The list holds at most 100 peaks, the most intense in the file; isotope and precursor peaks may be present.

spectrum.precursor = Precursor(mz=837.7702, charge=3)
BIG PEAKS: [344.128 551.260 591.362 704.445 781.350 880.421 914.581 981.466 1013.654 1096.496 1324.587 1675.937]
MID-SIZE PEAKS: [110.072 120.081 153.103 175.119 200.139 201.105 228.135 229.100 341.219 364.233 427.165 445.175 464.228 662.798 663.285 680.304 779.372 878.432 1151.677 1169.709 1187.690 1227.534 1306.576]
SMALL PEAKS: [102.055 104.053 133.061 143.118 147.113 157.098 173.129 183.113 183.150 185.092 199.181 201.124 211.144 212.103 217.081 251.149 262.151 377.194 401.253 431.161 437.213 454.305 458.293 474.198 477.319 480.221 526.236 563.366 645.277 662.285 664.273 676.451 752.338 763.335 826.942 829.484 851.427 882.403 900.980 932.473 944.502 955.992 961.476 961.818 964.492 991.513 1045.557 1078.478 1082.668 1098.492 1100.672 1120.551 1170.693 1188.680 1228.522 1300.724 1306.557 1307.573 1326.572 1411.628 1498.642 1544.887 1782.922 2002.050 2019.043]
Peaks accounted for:
* 175.119 = y1 +R
* 377.194 = y3 +MA
* 464.228 = y4 +S
* 551.260 = y5 +S
* 680.304 = y6 +E
* 781.350 = y7 +T
* 880.421 = y8 +V
* 981.466 = y9 +T
* 1096.496 = y10 +D
* 1227.534 = y11 +M
* 1324.587 = y12 +P
* 662.798 = y12²⁺
* 1411.628 = y13 +S
* 1498.642 = y14 +S
* 228.135 = b2 +NI
* 341.219 = b3 +L
* 454.305 = b4 +L
* 591.362 = b5 +H
* 704.445 = b6 +L
* 401.253 = b7²⁺ +P
* 914.581 = b8 +L
* 1013.654 = b9 +V
* 1100.672 = b10 +S
* 662.285 = y6-H2O
* 763.335 = y7-H2O
* 1078.478 = y10-H2O
* 1306.576 = y12-H2O
* 1082.668 = b10-H2O
* 1169.709 = b11-H2O
* 1170.693 = b11-NH3
* 200.139 = a2
* 563.366 = a5
* 676.451 = a6
* 157.098 = SP-CO internal
* 173.129 = TV-CO internal
* 183.113 = TV-H2O internal
* 183.150 = LP-CO internal
* 185.092 = SP internal
* 201.105 = PM-CO internal
* 201.124 = TV internal
* 211.144 = LP internal
* 217.081 = DT internal
* 229.100 = PM internal
* 251.149 = LH internal
* 344.128 = PMD internal
* 364.233 = LLH internal
* 431.161 = SPMD internal
* 445.175 = PMDT internal
* 477.319 = ILLH internal
* 102.055 = Imm-E
* 104.053 = Imm-M
* 110.072 = Imm-H
* 1307.573 = y12-H2O 13C
Putative IDs:
- NILLHLPLVSSPMDTVTESSMAR | 99%
Elemental formula: C108H183N29O35S2
Theoretical neutral mass: 2510.2873 Da
Precursor error: +0.6 ppm
Matched intensity: 73%
Protein match: Inosine-5'-monophosphate dehydrogenase (P50098)
Protein's organism: Trypanosoma brucei
Precursor neutral mass: 2510.289 Da

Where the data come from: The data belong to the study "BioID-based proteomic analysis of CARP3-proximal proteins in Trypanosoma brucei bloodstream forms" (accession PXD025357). The sample was taken from Trypanosoma brucei. Sample conditions: material: cells; time: bloodstream form. Enzyme: trypsin. Tandem mass spectra were obtained on Q Exactive. Processing: isotope clusters collapsed and converted to charge 1; other peaks left as measured.